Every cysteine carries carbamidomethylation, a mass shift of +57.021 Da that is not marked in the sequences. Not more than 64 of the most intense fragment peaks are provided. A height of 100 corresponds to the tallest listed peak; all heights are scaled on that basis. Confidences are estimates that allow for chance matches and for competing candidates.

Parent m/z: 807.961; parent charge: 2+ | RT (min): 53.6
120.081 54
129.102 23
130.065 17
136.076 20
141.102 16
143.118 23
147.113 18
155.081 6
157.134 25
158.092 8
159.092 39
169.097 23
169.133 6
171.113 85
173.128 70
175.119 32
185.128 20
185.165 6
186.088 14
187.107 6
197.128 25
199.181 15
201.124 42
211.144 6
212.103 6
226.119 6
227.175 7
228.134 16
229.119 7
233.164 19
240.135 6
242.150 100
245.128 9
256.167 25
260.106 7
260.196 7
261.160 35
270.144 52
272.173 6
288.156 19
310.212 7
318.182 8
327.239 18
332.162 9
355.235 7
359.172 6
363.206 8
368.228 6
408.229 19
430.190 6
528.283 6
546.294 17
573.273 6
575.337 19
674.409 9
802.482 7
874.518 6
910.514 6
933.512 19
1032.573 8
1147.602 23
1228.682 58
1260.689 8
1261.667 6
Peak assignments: y(1) (147.113) | y(2) (260.196) | y(5) (575.337) | y(6) (674.409) | y(8) (933.512) | y(9) (1032.573) | y(10) (1147.602) | y(11) (1260.689) | b(2) (171.113) | b(3) (242.150) | b(4) (355.235) | y(1)-H2O (129.102) | a(2) (143.118) | a(4) (327.239) | AAL internal (256.167) | VMQ internal (359.172) | QVSD internal (430.190)
Possible identities:
  VAALLDVMQVSDIIK [0.99]
PTMs: none
Monoisotopic mass: 1613.9062 Da
Matched intensity: 33%
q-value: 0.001
Neutral mass: 1613.907 Da
Order taken from the database: V1-A2, M8-Q9, S11-I13

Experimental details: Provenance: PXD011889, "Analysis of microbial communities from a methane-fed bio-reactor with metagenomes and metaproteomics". Conditions of this sample: organism: bioreactor microbial community (Methylocystis, Pseudoxanthomonas, Meiothermus); treatment: methane with selenate as electron acceptor. The enzyme used for digestion was trypsin. Recorded with HCD fragmentation (instrument: Q Exactive Plus).